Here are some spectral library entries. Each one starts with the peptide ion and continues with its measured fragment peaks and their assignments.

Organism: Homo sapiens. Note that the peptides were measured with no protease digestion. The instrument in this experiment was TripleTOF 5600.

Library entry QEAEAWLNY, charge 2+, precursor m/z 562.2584
86.099, int 100 [Imm-L/I]
87.057, int 16
130.065, int 15
136.077, int 69 [Imm-Y]
159.092, int 40 [Imm-W]
165.056, int 46
182.082, int 60 [y(1)]
187.088, int 12
201.088, int 41 [EA internal]
216.062, int 27
228.134, int 22 [LN internal]
237.087, int 23
240.103, int 11
241.082, int 21 [b(2)-NH3]
250.121, int 15
258.106, int 14 [b(2)]
258.115, int 26
258.124, int 18 [AW internal]
258.132, int 10
261.088, int 15
262.070, int 41
272.125, int 27 [AEA internal]
279.096, int 63 [y(2)-NH3]
279.114, int 11
284.124, int 11
296.121, int 47 [y(2)]
296.130, int 31
311.129, int 16
311.137, int 13 [b(3)-H2O]
312.115, int 25 [b(3)-NH3]
329.144, int 32 [b(3)]
346.180, int 16
387.166, int 12 [EAW internal]
392.180, int 10 [y(3)-NH3]
401.159, int 12
401.168, int 10
423.195, int 10
431.133, int 11
440.168, int 13
440.180, int 26 [b(4)-H2O]
440.191, int 15
441.167, int 26 [b(4)-NH3]
458.185, int 16 [b(4)]
458.197, int 20
511.202, int 21
511.212, int 28 [b(5)-H2O]
511.231, int 10
512.195, int 31 [b(5)-NH3]
529.225, int 29 [b(5)]
529.234, int 19
529.249, int 12
623.240, int 22
669.317, int 15
687.309, int 19 [a(6)]
697.283, int 21
697.297, int 21 [b(6)-H2O]
698.280, int 27 [b(6)-NH3]
715.277, int 18
715.300, int 70 [b(6)]
810.370, int 11 [b(7)-H2O]
827.377, int 11
828.393, int 25 [b(7)]
828.410, int 11
925.389, int 11 [b(8)-NH3]
Chance of being right: 99%

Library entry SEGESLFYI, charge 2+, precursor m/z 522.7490
86.100, int 58
91.058, int 9
120.083, int 37 [Imm-F]
132.103, int 39 [y(1)]
136.077, int 100 [Imm-Y]
171.076, int 10
187.076, int 10
189.088, int 19 [a(2)]
199.074, int 8 [b(2)-H2O]
201.126, int 9 [SL internal]
217.085, int 32 [b(2)]
249.166, int 8
263.215, int 7
274.103, int 25 [b(3)]
274.117, int 8
283.139, int 9
283.146, int 22
285.149, int 7
295.167, int 78 [y(2)]
295.186, int 10
385.132, int 16 [b(4)-H2O]
403.147, int 8 [b(4)]
454.144, int 10
454.158, int 26
471.208, int 8
472.164, int 11 [b(5)-H2O]
488.256, int 10
501.417, int 10
505.195, int 11
505.213, int 8
511.178, int 8
566.217, int 8
567.241, int 17
567.251, int 9
574.208, int 8
575.262, int 10
585.248, int 28 [b(6)-H2O]
585.269, int 12
603.259, int 16 [b(6)]
621.254, int 8
621.270, int 11
621.291, int 12
695.404, int 7
696.309, int 8
714.295, int 11
714.307, int 8
714.329, int 8
722.330, int 13
732.288, int 10
732.309, int 30
732.321, int 13 [b(7)-H2O]
732.336, int 24
735.211, int 7
737.310, int 8
750.306, int 7
750.324, int 12
750.335, int 20 [b(7)]
750.349, int 7
868.367, int 8
877.361, int 11
895.409, int 9
913.396, int 12 [b(8)]
1044.397, int 10
1443.578, int 9
Chance of being right: 99%

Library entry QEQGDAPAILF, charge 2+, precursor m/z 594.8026
86.097, int 100 [Imm-L/I]
101.073, int 5
129.102, int 9
139.123, int 9
139.133, int 5
166.085, int 21 [y(1)]
166.096, int 7
169.097, int 12 [AP internal]
199.180, int 6 [IL-CO internal]
227.176, int 5 [IL internal]
240.098, int 13 [b(2)-H2O]
258.109, int 6 [b(2)]
279.168, int 35 [y(2)]
279.175, int 21
279.182, int 11
301.114, int 13 [QGD internal]
341.224, int 6
363.664, int 8
369.141, int 16 [b(3)-NH3]
369.214, int 8
372.152, int 6 [QGDA internal]
386.170, int 7 [b(3)]
399.174, int 10
410.247, int 7
455.713, int 5
482.287, int 9
482.300, int 6
482.308, int 6
483.180, int 5
523.182, int 6
523.199, int 9
539.280, int 7
540.189, int 5
540.207, int 33 [b(5)-H2O]
540.237, int 9
541.176, int 5
541.194, int 11 [b(5)-NH3]
558.200, int 6
558.214, int 8 [b(5)]
567.388, int 8
611.234, int 13
611.248, int 8 [b(6)-H2O]
612.219, int 13
612.232, int 16 [b(6)-NH3]
629.235, int 11
629.251, int 29 [b(6)]
629.265, int 26
726.293, int 19 [b(7)]
779.317, int 8
779.339, int 17 [b(8)-H2O]
779.356, int 7
797.321, int 27
797.340, int 53 [b(8)]
797.357, int 42
797.392, int 8
821.363, int 5
882.433, int 9 [a(9)]
892.408, int 12 [b(9)-H2O]
892.430, int 10
892.455, int 5
910.390, int 5
910.404, int 14
910.422, int 42 [b(9)]
1305.621, int 5
Chance of being right: 99%

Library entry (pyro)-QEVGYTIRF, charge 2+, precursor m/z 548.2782
70.069, int 9
72.086, int 26
86.101, int 13
119.054, int 9
136.077, int 18 [Imm-Y]
166.086, int 37 [y(1)]
167.082, int 9
185.120, int 14
195.081, int 11
221.093, int 10
230.119, int 25
233.158, int 10
239.153, int 20
240.092, int 10
258.108, int 17
261.144, int 12
294.170, int 10
313.156, int 10
319.151, int 11
322.191, int 25 [y(2)]
328.070, int 11
340.151, int 32 [b(3)]
350.209, int 11
381.252, int 11
387.164, int 11
397.248, int 11
405.177, int 14
412.744, int 11
425.190, int 23
436.265, int 11
456.321, int 11
473.192, int 7
477.273, int 7
481.148, int 18
500.214, int 12
501.269, int 30
527.353, int 30
536.315, int 100 [y(4)]
539.805, int 66
579.352, int 43
584.278, int 12
601.275, int 17
602.297, int 8
603.377, int 25
661.294, int 19 [b(6)]
675.272, int 9
692.432, int 20
699.364, int 40
729.390, int 13
756.397, int 96 [y(6)]
775.303, int 28
781.386, int 10
839.511, int 29
842.480, int 10
843.472, int 14
856.482, int 14
858.587, int 7
914.488, int 7
931.526, int 7
1034.517, int 8
1040.821, int 8
1090.443, int 8
1095.559, int 64
1135.550, int 8
Chance of being right: 98%

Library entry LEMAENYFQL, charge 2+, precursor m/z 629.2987
84.047, int 32
86.100, int 20
101.074, int 25
120.081, int 82 [Imm-F]
129.103, int 43
136.076, int 18 [Imm-Y]
165.102, int 17
186.105, int 6
197.131, int 7
201.087, int 20
203.098, int 18
215.139, int 17 [a(2)]
231.131, int 14
241.082, int 7
242.152, int 38
244.096, int 7
258.140, int 12
260.163, int 24 [y(2)]
276.141, int 25
278.119, int 14
314.176, int 7
332.126, int 7 [EMA internal]
359.159, int 8
374.171, int 8 [b(3)]
389.138, int 8
390.204, int 15 [y(3)-NH3]
407.265, int 63
409.097, int 12
425.182, int 12 [NYF internal]
443.163, int 8
445.212, int 8 [b(4)]
478.193, int 8 [AENY internal]
485.262, int 100
488.200, int 33
504.196, int 5
506.327, int 13
514.212, int 17
522.187, int 9
531.244, int 39
557.228, int 13
557.332, int 66
601.288, int 9
611.246, int 6
611.315, int 6
639.191, int 51
652.280, int 5
662.953, int 5
670.306, int 43
688.294, int 19 [b(6)]
692.303, int 5
705.296, int 5
711.278, int 5
720.272, int 7
724.280, int 15
732.344, int 5
734.285, int 10
752.276, int 45
778.342, int 5
800.452, int 5
806.363, int 5
833.343, int 5 [b(7)-H2O]
834.334, int 11 [b(7)-NH3]
841.545, int 5
851.358, int 85 [b(7)]
Chance of being right: 98%